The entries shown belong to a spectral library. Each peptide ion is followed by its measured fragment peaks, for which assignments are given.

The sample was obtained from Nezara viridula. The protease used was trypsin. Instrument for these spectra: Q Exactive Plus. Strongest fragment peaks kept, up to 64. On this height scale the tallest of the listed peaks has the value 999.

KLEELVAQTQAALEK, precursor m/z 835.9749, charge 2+
129.102 937 y1-18
130.086 158 y1-17
136.075 252
147.112 212 y1
175.119 62
197.164 74
212.102 321
242.185 199 b2
243.133 164 internal LE
258.144 104 y2-18
276.154 240 y2
283.139 69
313.187 74
353.220 64 b3-18
367.121 86
371.227 91 b3
372.175 169 internal LEE
373.172 179
385.136 290
389.237 173 y3
403.144 224
456.207 84
457.197 75
460.275 181 y4
471.246 72 internal EELV
474.217 209
482.260 69 b4-18
484.205 184
500.266 177 b4
502.213 386
531.312 99 y5
585.356 90 a5
595.347 61 b5-18
606.332 86 b11^2
613.354 283 b5
642.349 95 y6-17
684.430 63 a6
712.419 512 b6
760.420 277 y7
768.470 767
783.455 189 b7
826.963 158 prec-18^2
827.463 295 prec-17^2
855.507 526
888.481 334 y8
959.513 999 y9
984.547 423
1055.579 907
1057.580 287
1058.585 691 y10
1168.674 628
1169.670 802
1173.613 266
1174.600 367
1243.720 310
1268.743 62
1282.694 78 b12
1283.696 90 b12 M+1
1300.698 155 y12
1395.802 69
1429.748 346 y13
1525.824 76
1542.842 198 y14
1543.868 127
How sure: high, 90%

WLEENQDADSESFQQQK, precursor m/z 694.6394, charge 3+
147.113 180 y1
159.092 204 W immonium
170.060 55
186.124 277
187.071 107 internal DA
189.087 88 internal SE-28
199.071 165 internal SE-18
207.113 113
214.118 269
217.082 116 internal SE
226.082 46 internal EN-18
239.114 90
243.109 52 internal NQ
244.092 46 internal EN
255.149 138
257.125 106 internal QQ
257.160 98 y2-18
258.144 138 y2-17
272.176 435 a2
275.171 152 y2
276.134 53 internal FQ
286.103 45
300.170 230 b2
327.203 114
355.125 47
363.166 47 internal SFQ
385.220 184 y3-18
386.201 309 y3-17
403.230 188 y3
429.216 194 b3
441.171 92
449.681 93
513.277 118 y4-18
514.262 211 y4-17
530.760 128
531.287 306 y4
553.257 91
558.261 150 b4
655.268 53 b5-17
672.298 149 b5
678.355 408 y5
748.361 123 y6-17
765.388 999 y6
783.329 50 b6-17
800.358 93 b6
876.414 87 y7-18
894.430 206 y7
898.361 155 b7-17
902.505 47
903.510 74
904.496 49
915.381 236 b7
963.456 90 y8-18
981.463 382 y8
1060.513 344
1078.471 86 y9-18
1096.491 291 y9
1101.449 148 b9
1149.516 42 y10-18
1167.521 95 y10
1170.464 42 b10-18
1171.475 52 b10-18 M+1
1173.604 48
1282.551 49 y11
How sure: very high, 99%